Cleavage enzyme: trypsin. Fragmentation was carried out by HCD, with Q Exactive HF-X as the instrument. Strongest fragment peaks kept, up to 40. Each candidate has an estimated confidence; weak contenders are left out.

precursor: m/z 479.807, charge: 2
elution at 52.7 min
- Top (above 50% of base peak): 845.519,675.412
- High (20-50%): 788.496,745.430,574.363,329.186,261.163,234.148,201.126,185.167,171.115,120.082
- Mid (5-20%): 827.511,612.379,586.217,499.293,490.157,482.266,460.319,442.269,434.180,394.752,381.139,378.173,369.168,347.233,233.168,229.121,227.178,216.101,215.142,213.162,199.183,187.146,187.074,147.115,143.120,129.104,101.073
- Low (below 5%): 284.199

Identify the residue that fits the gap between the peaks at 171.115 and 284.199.
Between the peaks lies a gap of 113.084, matching leucine or isoleucine (L/I), for which the residue mass is 113.084.

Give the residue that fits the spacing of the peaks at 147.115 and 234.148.
The gap is 87.033, which matches serine (S), residue mass 87.032.

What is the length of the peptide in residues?
A total of 9 residues.

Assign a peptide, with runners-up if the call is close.
LGITNLLSK
Est. probability: 99%

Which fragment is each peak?
y1+ (147.115), y2+ (234.148), y3+ (347.233), y4+ (460.319), y5+ (574.363), y6+ (675.412), y7+ (788.496), y7++ (394.752), y8+ (845.519), b2+ (171.115), b3+ (284.199), b5+ (499.293), b6+ (612.379), y1-H2O+ (129.104), y8-H2O+ (827.511), b5-NH3+ (482.266), a2+ (143.120), internal IT-CO (187.146), internal LL-CO (199.183), internal LS (201.126), internal IT (215.142), internal TN (216.101), internal LL (227.178), internal ITN (329.186), internal ITNL (442.269)